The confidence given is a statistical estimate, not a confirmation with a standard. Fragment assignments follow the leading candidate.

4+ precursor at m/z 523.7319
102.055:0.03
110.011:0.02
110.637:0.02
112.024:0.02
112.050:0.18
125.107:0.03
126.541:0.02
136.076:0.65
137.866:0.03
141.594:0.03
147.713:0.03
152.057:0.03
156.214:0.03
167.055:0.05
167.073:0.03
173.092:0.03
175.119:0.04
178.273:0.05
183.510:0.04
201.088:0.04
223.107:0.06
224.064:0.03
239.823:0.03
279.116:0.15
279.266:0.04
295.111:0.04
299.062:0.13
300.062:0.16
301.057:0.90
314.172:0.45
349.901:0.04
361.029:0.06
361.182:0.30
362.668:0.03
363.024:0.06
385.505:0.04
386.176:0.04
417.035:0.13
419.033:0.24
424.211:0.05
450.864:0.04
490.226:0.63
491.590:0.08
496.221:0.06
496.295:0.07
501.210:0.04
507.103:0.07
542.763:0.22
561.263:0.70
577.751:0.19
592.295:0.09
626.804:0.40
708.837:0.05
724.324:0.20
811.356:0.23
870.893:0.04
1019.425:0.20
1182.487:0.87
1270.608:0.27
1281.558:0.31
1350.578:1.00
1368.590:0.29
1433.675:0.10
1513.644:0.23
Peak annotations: y1 175.119, y3 361.182, y4 490.226, y5 561.263, y6 724.324, y6^2 362.668, y7 811.356, b8 1019.425, b9 1182.487, b10 1281.558, b11 1368.590, b8-H2O^2 501.210, b9-H3PO4^2 542.763, b10-H3PO4^2 592.295, b11-H3PO4 1270.608, b11-H2O 1350.578, b12-H3PO4 1433.675, b12-H2O 1513.644, AE-CO internal 173.092, AE internal 201.088, MY internal 295.111, imm(E) 102.055, imm(Y) 136.076
First choice: RSSRPHS[Phospho]MYVSYAEGER
Match probability: 40%
Alternatives: RS[Phospho]SRPHSMYVSYAEGER 30%; RSS[Phospho]RPHSMYVSYAEGER 25%
Protein's organism: Exaiptasia diaphana | Measured neutral mass: 2090.898 Da

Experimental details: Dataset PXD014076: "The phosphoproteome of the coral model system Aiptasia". Taxonomy: Exaiptasia diaphana. Experimental condition: material: whole anemones; extract: TiO2 phosphopeptide enrichment after high pH fractionation. Proteins were subjected to digestion with trypsin. Note that fragments of known charge are reported as if singly charged.